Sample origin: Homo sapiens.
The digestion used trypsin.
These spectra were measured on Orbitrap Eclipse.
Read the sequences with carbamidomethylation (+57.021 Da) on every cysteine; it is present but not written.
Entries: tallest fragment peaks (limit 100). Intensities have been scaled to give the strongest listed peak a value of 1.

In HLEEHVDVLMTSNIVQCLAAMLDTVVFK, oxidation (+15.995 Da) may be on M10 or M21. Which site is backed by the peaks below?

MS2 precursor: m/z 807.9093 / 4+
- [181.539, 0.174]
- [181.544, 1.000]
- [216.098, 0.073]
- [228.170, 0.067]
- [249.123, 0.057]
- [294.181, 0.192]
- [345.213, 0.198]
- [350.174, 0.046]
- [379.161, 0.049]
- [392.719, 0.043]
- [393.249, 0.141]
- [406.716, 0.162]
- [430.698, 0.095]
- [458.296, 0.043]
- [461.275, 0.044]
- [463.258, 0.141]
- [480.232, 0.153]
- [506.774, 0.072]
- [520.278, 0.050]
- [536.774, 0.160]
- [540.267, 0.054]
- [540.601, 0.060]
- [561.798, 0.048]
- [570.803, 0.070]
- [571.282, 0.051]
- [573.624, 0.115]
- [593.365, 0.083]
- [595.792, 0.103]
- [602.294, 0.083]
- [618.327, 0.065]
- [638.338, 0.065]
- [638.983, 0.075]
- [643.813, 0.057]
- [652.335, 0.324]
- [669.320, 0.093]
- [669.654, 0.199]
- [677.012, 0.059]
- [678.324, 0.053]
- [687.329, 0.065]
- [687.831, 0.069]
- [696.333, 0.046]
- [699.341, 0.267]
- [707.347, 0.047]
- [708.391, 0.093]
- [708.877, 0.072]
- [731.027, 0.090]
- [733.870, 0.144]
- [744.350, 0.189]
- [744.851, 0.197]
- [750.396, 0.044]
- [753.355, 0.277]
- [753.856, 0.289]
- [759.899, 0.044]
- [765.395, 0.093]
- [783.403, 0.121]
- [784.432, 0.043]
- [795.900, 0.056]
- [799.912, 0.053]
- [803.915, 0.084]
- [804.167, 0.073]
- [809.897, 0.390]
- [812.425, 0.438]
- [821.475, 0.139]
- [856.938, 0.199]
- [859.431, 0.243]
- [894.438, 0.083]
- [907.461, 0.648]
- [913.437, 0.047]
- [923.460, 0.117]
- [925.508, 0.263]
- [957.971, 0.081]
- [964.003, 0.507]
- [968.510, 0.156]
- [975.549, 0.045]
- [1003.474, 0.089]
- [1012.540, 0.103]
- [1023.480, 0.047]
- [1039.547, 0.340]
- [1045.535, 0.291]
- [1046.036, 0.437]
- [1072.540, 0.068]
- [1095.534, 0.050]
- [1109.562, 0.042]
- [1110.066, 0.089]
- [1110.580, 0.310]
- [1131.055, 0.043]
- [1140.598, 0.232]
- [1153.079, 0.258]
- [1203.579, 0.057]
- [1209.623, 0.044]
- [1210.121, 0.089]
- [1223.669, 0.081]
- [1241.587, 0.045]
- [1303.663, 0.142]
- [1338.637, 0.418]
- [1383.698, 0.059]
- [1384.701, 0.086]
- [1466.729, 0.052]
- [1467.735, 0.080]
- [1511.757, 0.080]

Agreement with b14^2+ at 809.897, y9 at 1039.547 and y10 at 1110.580 is found for M21 but not for M10. Modified at M21: HLEEHVDVLMTSNIVQCLAAM(+15.99)LDTVVFK.

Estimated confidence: 99%
Fragment ions: 907.461 [y24^3+], 809.897 [b14^2+], 1039.547 [y9], 1110.580 [y10], 753.856 [b13^2+ 13C], 753.355 [b13^2+], 859.431 [b15^2+], 669.654 [b17^3+ 13C], 744.851 [b13-H2O^2+ 13C], 294.181 [y2], 744.350 [b13-H2O^2+], 536.774 [b9^2+], 968.510 [y8], 480.232 [b8^2+], 393.249 [y3], 821.475 [y7], 923.460 [b16^2+], 430.698 [b7^2+], 669.320 [b17^3+], 708.391 [y6], 1003.474 [b17^2+], 1384.701 [y12 13C], 593.365 [y5], 602.294 [b10^2+], 1223.669 [y11], 1511.757 [y13], 687.831 [b12-H2O^2+ 13C], 1072.540 [b9], 687.329 [b12-H2O^2+], 540.601 [b14^3+ 13C], 1383.698 [y12], 249.123 [b6^3+], 643.813 [b11-H2O^2+], 1203.579 [b10], 540.267 [b14^3+], 1095.534 [b19^2+], 520.278 [y9^2+], 696.333 [b12^2+], 975.549 [y9-CH4SO], 1131.055 [b20^2+]
Further peaks fit a co-eluting peptide: GRDLEQILSQYITFVKPAFEEFCLPTK/4 at m/z 808.17, with 345.213 [y3], 458.296 [y4], 571.282 [b5], 618.327 [y5], 699.341 [b6], 765.395 [y6], 812.425 [b7], 894.438 [y7], 925.508 [b8], 1012.540 [b9], 1023.480 [y8], 1140.598 [b10], 1241.587 [y10], 1303.663 [b11], 1338.637 [y11], 1466.729 [y12]